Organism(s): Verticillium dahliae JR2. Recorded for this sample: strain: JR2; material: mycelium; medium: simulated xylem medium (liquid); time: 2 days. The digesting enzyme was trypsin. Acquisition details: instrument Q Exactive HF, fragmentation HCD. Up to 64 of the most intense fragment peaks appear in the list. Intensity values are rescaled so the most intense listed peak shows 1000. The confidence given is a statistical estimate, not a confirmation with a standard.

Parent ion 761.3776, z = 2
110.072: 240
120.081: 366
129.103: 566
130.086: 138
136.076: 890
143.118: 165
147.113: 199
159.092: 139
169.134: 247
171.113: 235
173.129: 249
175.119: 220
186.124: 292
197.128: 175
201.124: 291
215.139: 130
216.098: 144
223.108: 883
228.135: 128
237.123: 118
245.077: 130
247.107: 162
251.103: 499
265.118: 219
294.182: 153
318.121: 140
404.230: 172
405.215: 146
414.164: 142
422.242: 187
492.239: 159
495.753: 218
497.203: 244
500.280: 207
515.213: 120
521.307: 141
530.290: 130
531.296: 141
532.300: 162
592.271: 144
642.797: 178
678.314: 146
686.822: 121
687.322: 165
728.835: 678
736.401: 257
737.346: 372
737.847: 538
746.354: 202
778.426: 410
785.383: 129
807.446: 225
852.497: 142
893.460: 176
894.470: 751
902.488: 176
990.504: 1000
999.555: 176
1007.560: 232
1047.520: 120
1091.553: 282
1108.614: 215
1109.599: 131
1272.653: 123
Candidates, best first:
1) SYYTLSASQVQFK (confidence 0.90)
Elemental formula: C70H104N16O22 | Calculated mass: 1520.7511 Da | Explained intensity: 42% | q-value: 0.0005 | From protein: ABC transporter domain-containing protein (BJF96_g5344, A0A2J8C330) | Precursor neutral mass: 1520.741 Da | Order not fixed by the main ion series: S1-Y2, S8-Q9
Annotated peaks: {"immonium Y": 136.08, "a2": 223.11, "y8": 894.47, "y1-18": 129.10, "b2": 251.10, "immonium F": 120.08, "y10-17": 1091.55, "y6": 736.40, "b4-18": 497.20, "y9": 1007.56, "y7": 807.45, "y10": 1108.61, "y1": 147.11, "y3": 422.24, "y7^2": 404.23, "y2": 294.18, "y3-17": 405.22, "b3": 414.16, "y4": 521.31, "y1-17": 130.09, "b4": 515.21}